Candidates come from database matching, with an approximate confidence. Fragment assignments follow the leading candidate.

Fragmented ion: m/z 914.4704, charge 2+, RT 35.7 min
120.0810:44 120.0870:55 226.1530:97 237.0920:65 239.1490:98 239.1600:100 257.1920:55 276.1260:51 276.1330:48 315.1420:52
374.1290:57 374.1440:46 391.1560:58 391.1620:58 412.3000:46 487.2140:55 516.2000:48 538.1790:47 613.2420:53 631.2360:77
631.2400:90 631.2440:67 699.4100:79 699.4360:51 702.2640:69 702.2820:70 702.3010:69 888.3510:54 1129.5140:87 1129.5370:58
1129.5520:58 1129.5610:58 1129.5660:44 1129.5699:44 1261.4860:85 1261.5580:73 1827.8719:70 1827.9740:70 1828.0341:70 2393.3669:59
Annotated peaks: Imm-F at 120.0810 | b4 at 516.2000 | b5-H2O at 613.2420 | b5 at 631.2360 | y7 at 699.4100 | b6 at 702.2640 | b7 at 888.3510 | b9 at 1129.5370
What it could be:
1. [-17.0265]-QEFQDAWKLPKIAVDG 0.90
Mods: cyclisation to pyroglutamate on the N-terminus
Elemental formula: C85H126N20O25
Theoretical neutral mass: 1826.9203 Da
Error: +3.3 ppm
Bond coverage: 5 of 15
Protein match: NADPH oxidase 2 (CYBB, P04839)
Residues: 374-389
Organism: Homo sapiens

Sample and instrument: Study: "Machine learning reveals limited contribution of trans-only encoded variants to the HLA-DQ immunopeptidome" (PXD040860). The sample comes from Homo sapiens. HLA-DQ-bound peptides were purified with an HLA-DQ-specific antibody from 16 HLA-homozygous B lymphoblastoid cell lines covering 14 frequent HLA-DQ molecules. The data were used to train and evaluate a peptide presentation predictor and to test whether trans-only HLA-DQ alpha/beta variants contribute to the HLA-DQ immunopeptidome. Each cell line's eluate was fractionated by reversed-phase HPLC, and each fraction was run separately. Recorded for this sample: run type: fraction series; strain: IHW09004; material: HLA-homozygous B lymphoblastoid cells; medium: RPMI with 15% fetal bovine serum and sodium pyruvate; extract: HLA-DQ-bound peptides (SPVL3 antibody affinity eluate); fraction: RP-HPLC fraction 23. Sample preparation did not include digestion with a protease. For these measurements the instrument was TripleTOF 5600.